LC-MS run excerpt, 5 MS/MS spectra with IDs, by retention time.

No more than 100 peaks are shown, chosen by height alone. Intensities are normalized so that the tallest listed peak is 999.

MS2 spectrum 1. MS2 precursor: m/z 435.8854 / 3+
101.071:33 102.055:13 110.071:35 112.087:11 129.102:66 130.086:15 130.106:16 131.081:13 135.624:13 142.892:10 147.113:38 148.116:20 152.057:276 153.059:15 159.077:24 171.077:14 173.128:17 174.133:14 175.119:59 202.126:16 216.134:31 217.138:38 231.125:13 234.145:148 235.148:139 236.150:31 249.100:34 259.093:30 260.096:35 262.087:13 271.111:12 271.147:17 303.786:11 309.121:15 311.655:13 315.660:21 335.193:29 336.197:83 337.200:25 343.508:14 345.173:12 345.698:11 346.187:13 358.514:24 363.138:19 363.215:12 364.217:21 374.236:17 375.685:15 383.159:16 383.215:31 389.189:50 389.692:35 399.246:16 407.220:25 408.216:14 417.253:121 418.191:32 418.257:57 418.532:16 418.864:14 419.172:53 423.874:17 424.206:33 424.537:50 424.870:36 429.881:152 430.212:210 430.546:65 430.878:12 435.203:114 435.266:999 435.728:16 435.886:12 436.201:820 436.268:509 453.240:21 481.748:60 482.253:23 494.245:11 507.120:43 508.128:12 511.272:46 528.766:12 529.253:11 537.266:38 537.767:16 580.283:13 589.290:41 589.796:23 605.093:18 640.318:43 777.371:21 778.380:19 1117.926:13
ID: QSQGKHEQAHR, secure, 99%
Explained peaks: a1 101.071 | immonium E 102.055 | immonium H 110.071 | immonium R-NH3 112.087 | y1 175.119 | y5-H2O(2+) 311.655 | b4-H2O 383.159 | y3 383.215 | y6(2+) 389.189 | y6(2+) M+1 389.692 | precursor-H2O(3+) 429.881 | precursor-NH3(3+) 430.212 | precursor-NH3(3+) M+1 430.546 | precursor-NH3(3+) M+2 430.878 | precursor(3+) 435.886 | y7(2+) 453.240 | y8(2+) 481.748 | y8(2+) M+1 482.253 | y4-NH3 494.245 | y4 511.272 | y9-NH3(2+) 537.266 | y9-NH3(2+) M+1 537.767 | y10-H2O(2+) 580.283 | y10(2+) 589.290 | y10(2+) M+1 589.796 | y5 640.318 | y6 777.371 | y6 M+1 778.380

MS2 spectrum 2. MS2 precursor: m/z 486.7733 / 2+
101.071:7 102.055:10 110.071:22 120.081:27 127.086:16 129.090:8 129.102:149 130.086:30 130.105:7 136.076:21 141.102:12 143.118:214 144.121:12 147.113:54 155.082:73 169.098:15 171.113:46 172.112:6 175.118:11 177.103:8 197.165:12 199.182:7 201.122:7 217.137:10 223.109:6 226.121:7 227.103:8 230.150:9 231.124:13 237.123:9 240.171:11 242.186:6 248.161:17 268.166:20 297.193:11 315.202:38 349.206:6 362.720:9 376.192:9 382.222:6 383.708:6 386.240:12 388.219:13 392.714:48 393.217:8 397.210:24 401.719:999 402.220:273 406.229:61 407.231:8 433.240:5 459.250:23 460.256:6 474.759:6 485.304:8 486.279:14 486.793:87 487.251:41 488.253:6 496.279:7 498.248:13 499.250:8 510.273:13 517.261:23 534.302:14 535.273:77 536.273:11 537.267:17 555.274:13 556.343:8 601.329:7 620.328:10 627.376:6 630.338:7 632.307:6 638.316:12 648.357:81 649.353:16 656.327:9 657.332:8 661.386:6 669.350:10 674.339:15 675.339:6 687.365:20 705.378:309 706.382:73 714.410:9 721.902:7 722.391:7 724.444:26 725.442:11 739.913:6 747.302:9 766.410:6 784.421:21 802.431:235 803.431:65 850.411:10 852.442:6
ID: GIPGIEGTTK, secure, 99%
Explained peaks: immonium E 102.055 | int PG-CO 127.086 | y1-H2O 129.102 | y1-NH3 130.086 | y1-H2O M+1 130.105 | a2 143.118 | a2 M+1 144.121 | y1 147.113 | int PG 155.082 | b2 171.113 | y2-H2O 230.150 | a3 240.171 | y2 248.161 | b3 268.166 | y3 349.206 | y4-H2O 388.219 | y8-H2O(2+) 392.714 | y8-H2O(2+) M+1 393.217 | int PGIE 397.210 | y8(2+) 401.719 | y8(2+) M+1 402.220 | y4 406.229 | y4 M+1 407.231 | y5-H2O 517.261 | y5 535.273 | y5 M+1 536.273 | int PGIEGT 555.274 | y6 648.357 | y7-H2O 687.365 | y7 705.378 | y7 M+1 706.382 | y8-H2O 784.421 | y8 802.431 | y8 M+1 803.431

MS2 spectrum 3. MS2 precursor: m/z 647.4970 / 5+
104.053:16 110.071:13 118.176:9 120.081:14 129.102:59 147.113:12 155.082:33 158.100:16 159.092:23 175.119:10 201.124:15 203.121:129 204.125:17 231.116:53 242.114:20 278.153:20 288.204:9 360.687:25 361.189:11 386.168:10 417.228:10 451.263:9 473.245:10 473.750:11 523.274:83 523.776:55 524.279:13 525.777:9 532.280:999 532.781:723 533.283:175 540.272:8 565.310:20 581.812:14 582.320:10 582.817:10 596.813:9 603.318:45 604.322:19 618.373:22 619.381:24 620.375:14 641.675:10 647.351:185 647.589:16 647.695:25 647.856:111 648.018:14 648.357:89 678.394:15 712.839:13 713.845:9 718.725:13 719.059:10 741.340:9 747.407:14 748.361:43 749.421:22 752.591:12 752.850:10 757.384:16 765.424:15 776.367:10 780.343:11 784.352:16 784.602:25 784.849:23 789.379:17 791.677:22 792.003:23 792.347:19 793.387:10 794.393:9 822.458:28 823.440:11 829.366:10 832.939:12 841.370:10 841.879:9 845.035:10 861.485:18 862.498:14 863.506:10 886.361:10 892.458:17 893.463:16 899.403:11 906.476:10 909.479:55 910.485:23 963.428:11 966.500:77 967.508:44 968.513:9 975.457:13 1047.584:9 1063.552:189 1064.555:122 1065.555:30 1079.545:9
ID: VEDRTFICSEKEEDAGPTNHWADPVEMK, probable, 90%
Explained peaks: immonium M 104.053 | immonium H 110.071 | immonium F 120.081 | y1-H2O 129.102 | y1 147.113 | immonium W 159.092 | a2 201.124 | b4-NH3(2+) 242.114 | y2 278.153 | y5 603.318 | y5 M+1 604.322 | y12(2+) 712.839 | y13(2+) 741.340 | b6 748.361 | y7 789.379 | y21(3+) 791.677 | y22(3+) 829.366 | b14(2+) 841.370 | b14(2+) M+1 841.879 | y17(2+) 963.428 | y8 975.457
Probably mixed in: MVPGSGSINYLR/2 at m/z 647.33, with y1 175.119 | b2 231.116 | y2 288.204 | y3 451.263 | y4 565.310 | y5 678.394 | y6 765.424 | y8 909.479 | y9 966.500 | y10 1063.552

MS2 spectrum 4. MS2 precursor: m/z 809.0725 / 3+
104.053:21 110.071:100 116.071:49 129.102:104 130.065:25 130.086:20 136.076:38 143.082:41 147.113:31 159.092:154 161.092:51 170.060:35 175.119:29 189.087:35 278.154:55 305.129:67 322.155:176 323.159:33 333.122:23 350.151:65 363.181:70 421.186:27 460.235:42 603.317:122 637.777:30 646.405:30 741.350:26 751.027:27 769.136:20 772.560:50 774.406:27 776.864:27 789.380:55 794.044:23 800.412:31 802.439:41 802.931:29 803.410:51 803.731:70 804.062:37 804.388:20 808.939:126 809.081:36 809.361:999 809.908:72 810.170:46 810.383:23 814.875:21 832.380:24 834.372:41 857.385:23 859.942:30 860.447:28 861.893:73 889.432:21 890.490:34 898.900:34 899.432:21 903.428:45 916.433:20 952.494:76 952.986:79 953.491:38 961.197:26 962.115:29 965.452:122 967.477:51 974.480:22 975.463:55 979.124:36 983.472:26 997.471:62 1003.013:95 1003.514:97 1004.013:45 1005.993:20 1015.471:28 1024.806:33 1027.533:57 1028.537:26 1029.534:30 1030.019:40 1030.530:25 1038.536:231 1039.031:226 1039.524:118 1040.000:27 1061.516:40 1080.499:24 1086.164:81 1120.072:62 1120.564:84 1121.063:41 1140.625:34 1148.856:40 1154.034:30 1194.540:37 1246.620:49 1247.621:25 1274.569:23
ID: WYATGQDYATKLHEDLVMRK, secure, 99%
Explained peaks: immonium M 104.053 | immonium H 110.071 | y1-H2O 129.102 | y1-NH3 130.086 | immonium Y 136.076 | y1 147.113 | immonium W 159.092 | a2 322.155 | a2 M+1 323.159 | b2 350.151 | b3 421.186 | y5 646.405 | y13(2+) 802.439 | precursor-NH3(3+) 803.410 | y14(2+) 859.942 | y14(2+) M+1 860.447 | y7 890.490 | y16(2+) 952.494 | y17(2+) 1003.013 | y17(2+) M+1 1003.514 | y17(2+) M+2 1004.013 | y8 1027.533 | y8 M+1 1028.537 | y18-H2O(2+) 1029.534 | y18-NH3(2+) 1030.019 | y18(2+) 1038.536 | y18(2+) M+1 1039.031 | y18(2+) M+2 1039.524 | y19(2+) 1120.072 | y19(2+) M+1 1120.564 | y19(2+) M+2 1121.063 | y9 1140.625

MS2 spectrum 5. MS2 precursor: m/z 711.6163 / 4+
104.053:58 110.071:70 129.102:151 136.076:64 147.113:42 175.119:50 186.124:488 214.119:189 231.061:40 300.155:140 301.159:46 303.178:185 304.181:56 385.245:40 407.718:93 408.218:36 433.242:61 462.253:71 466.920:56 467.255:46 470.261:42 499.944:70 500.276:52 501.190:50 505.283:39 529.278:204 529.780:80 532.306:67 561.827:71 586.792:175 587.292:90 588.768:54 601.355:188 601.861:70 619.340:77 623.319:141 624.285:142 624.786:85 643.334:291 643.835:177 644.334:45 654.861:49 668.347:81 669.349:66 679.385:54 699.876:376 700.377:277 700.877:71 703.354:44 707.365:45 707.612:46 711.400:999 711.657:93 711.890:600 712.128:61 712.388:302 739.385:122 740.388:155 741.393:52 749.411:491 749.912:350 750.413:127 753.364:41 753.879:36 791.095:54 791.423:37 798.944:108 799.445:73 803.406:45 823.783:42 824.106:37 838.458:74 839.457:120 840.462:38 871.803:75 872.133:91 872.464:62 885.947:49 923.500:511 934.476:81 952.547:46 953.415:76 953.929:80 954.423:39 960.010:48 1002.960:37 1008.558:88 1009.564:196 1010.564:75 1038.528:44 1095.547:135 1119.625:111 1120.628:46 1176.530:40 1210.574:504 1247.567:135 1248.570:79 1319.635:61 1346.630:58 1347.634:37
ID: DDGSVLRFDGNAVVIIDKDNNPRGTR, secure, 99%
Explained peaks: y1 175.119 | b2 231.061 | y7(2+) 407.718 | y7(2+) M+1 408.218 | y12(3+) 466.920 | y12(3+) M+1 467.255 | y13(3+) 499.944 | y13(3+) M+1 500.276 | y9(2+) 529.278 | y9(2+) M+1 529.780 | y10(2+) 586.792 | y10(2+) M+1 587.292 | b11(2+) 588.768 | b12(2+) 624.285 | b12(2+) M+1 624.786 | y11(2+) 643.334 | y11(2+) M+1 643.835 | y11(2+) M+2 644.334 | y12(2+) 699.876 | y12(2+) M+1 700.377 | y12(2+) M+2 700.877 | precursor-NH3(4+) 707.365 | precursor-NH3(4+) M+1 707.612 | y13(2+) 749.411 | y13(2+) M+1 749.912 | y13(2+) M+2 750.413 | y14(2+) 798.944 | y14(2+) M+1 799.445 | y22(3+) 823.783 | y24(3+) 871.803 | y24(3+) M+1 872.133 | y24(3+) M+2 872.464 | b11 1176.530 | b12 1247.567 | b12 M+1 1248.570 | b13 1346.630 | b13 M+1 1347.634
Probably mixed in: LADIGLVAHLDQR/2 at m/z 710.90, with b3 300.155 | y2 303.178 | b5 470.261 | y5 668.347 | y6 739.385 | y7 838.458 | y9 1008.558

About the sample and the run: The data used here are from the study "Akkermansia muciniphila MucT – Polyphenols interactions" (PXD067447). Derived from Akkermansia muciniphila ATCC BAA-835. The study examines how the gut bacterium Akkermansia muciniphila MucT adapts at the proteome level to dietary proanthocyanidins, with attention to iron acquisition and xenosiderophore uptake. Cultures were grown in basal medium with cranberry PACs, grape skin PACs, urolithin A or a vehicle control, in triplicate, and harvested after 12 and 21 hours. Digestion protease: trypsin. Data were collected with HCD fragmentation on Orbitrap Exploris 480.